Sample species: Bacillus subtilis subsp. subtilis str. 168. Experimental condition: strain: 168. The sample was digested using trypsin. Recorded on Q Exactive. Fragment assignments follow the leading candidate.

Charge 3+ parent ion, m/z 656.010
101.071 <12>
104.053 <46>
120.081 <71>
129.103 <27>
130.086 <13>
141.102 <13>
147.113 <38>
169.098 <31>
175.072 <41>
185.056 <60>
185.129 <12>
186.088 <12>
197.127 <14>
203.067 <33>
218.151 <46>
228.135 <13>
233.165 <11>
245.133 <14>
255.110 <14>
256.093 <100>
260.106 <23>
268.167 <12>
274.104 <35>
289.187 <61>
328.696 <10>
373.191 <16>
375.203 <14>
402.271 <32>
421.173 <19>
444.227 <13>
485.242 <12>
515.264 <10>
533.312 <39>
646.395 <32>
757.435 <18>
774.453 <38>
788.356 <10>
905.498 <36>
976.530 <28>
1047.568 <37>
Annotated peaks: 101.071 (imm Q), 104.053 (imm M), 120.081 (imm F), 129.103 (y1-18), 130.086 (y1-17), 147.113 (y1), 175.072 (a2), 185.056 (b2-18), 185.129 (internal LA), 186.088 (internal NA), 203.067 (b2), 218.151 (y2), 228.135 (internal LN), 245.133 (internal LM), 256.093 (b3-18), 260.106 (internal MQ), 274.104 (b3), 289.187 (y3), 373.191 (internal MQL), 375.203 (internal FLN), 402.271 (y4), 421.173 (b4), 444.227 (internal AMQL), 533.312 (y5), 646.395 (y6), 757.435 (y7-17), 774.453 (y7), 788.356 (b8-18), 905.498 (y8), 976.530 (y9), 1047.568 (y10)
Top candidate: DSAFLNASLAAMQLMIAAK
How sure: 0.99
Alternatives: none in contention
Modified residues: none; Calculated mass: 1965.0064 Da; Share of listed intensity explained: 89%; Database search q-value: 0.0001; From protein: Putative NAD(P)H nitroreductase YodC (yodC, P81102); Protein positions: 127-145; Organism: Bacillus subtilis; Order taken from the database: D1-S2, L5-L9